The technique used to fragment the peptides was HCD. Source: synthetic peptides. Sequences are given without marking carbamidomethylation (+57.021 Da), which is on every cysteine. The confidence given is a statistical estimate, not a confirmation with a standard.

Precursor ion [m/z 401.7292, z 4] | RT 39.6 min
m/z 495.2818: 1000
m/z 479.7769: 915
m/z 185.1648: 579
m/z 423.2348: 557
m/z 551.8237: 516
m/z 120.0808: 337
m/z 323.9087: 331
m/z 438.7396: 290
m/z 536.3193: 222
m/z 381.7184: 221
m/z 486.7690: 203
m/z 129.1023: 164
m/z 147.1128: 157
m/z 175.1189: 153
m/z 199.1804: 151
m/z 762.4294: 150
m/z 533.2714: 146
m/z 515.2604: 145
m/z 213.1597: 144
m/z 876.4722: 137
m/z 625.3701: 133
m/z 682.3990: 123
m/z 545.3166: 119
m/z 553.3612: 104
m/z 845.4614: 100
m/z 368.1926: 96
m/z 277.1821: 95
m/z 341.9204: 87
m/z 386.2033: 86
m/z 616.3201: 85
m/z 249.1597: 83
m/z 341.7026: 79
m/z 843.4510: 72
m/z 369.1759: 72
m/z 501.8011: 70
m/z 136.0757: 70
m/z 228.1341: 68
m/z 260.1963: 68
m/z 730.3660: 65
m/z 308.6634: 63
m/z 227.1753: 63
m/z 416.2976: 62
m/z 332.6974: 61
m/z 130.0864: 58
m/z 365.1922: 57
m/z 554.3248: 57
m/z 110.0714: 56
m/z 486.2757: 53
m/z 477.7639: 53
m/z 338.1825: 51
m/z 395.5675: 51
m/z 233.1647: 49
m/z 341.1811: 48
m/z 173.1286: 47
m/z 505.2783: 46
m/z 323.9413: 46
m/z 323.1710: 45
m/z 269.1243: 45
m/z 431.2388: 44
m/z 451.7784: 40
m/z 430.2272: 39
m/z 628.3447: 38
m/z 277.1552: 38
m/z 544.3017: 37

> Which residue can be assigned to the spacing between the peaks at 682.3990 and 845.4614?
The separation is 163.0624, consistent with tyrosine (Y) at residue mass 163.0633.

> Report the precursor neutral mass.
1602.888 Da, obtained as 4 × (m/z − 1.00728).

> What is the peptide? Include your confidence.
QGTVFILYEHLKR
P(correct): 0.99

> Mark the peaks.
y(7)²⁺	479.78
y(6)²⁺	423.23
F immonium	120.08
y(8)²⁺	536.32
y(1)	175.12
b(5)	533.27
b(5)-H2O	515.26
y(5)	682.40
y(4)	553.36
y(6)	845.46
b(4)-H2O	368.19
y(4)²⁺	277.18
b(4)	386.20
y(5)²⁺	341.70
b(4)-NH3	369.18
Y immonium	136.08
y(3)	416.30
y(5)-H2O²⁺	332.70
H immonium	110.07
a(5)	505.28
b(3)-H2O	269.12
b(6)-H2O	628.34

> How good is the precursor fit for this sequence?
The calculated value is m/z 401.7293, and the resulting error is -0.3 ppm.

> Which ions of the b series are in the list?
b4 and b5.

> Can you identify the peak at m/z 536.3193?
m/z 536.3193: y(8)²⁺, the last 8 residues (ILYEHLKR), charge 2+.

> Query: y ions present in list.
y1, y3, y4, y5, y6, y7 and y8.